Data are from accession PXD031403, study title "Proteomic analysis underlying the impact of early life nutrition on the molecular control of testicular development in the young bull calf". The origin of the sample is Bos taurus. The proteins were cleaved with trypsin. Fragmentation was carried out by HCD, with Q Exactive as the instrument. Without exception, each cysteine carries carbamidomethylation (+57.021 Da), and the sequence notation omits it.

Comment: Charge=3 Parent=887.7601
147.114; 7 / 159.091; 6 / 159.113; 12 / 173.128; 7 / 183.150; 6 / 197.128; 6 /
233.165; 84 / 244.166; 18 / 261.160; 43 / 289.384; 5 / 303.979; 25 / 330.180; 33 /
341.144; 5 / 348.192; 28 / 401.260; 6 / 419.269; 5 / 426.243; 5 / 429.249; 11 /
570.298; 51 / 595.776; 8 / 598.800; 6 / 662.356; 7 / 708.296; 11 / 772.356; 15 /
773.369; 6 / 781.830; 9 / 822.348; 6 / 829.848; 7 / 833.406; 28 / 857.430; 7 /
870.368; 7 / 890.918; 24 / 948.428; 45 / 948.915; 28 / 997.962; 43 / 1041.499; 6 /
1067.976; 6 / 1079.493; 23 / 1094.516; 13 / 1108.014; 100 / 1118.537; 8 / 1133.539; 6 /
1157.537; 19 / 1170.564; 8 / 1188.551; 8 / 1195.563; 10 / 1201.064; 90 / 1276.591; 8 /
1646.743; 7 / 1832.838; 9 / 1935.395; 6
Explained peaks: 233.165 = a2 | 261.160 = b2 | 330.180 = b3-H2O | 348.192 = b3 | 429.249 = b4-H2O | 570.298 = y5 | 595.776 = y10(2+) | 772.356 = y7 | 833.406 = y14(2+) | 870.368 = y8-NH3 | 890.918 = y15(2+) | 948.428 = y16(2+) | 997.962 = y17(2+) | 1079.493 = y18(2+) | 1108.014 = y19(2+) | 1157.537 = y20(2+) | 1195.563 = b21(2+) | 1201.064 = y21(2+)
Top candidate: FISVGYVDDTQFVRFDSDSPNPR 99%
Modifications: none
Molecular formula: C119H173N31O39
Calculated mass: 2660.2507 Da
Bond coverage: 12 of 22
Precursor neutral mass: 2660.258 Da